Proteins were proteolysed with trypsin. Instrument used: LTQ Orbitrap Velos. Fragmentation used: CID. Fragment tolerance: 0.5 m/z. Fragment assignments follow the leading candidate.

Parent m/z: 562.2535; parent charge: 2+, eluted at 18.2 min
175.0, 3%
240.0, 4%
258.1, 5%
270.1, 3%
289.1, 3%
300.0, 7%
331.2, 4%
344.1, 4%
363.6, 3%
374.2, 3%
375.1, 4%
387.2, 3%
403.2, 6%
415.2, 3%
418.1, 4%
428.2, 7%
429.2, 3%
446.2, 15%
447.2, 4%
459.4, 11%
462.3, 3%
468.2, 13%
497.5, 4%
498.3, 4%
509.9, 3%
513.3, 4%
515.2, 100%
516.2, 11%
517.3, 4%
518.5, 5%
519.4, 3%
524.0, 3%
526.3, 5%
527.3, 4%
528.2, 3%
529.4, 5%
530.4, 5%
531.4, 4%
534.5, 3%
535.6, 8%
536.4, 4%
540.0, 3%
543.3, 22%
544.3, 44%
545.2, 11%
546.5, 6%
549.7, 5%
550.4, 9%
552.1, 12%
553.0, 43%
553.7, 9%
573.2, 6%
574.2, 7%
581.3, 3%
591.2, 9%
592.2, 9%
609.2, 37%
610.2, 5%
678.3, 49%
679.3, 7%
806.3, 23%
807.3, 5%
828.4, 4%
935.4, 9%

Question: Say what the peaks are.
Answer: 175.0: y1; 258.1: y4++; 289.1: y2; 300.0: b3-H2O; 428.2: b4-H2O; 446.2: b4; 447.2: b4 M+1; 459.4: y7-H2O++; 468.2: y7++; 498.3: y4-NH3; 515.2: y4; 516.2: y4 M+1; 553.0: parent-H2O++; 591.2: b5-H2O; 592.2: b5-NH3; 609.2: b5; 610.2: b5 M+1; 678.3: y5; 679.3: y5 M+1; 806.3: y6; 935.4: y7

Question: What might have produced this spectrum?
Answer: STEQYPENR
Match confidence: high
Next best: n/a

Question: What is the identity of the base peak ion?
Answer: It is y4 at m/z 515.2: the last 4 residues (PENR), charge 1+.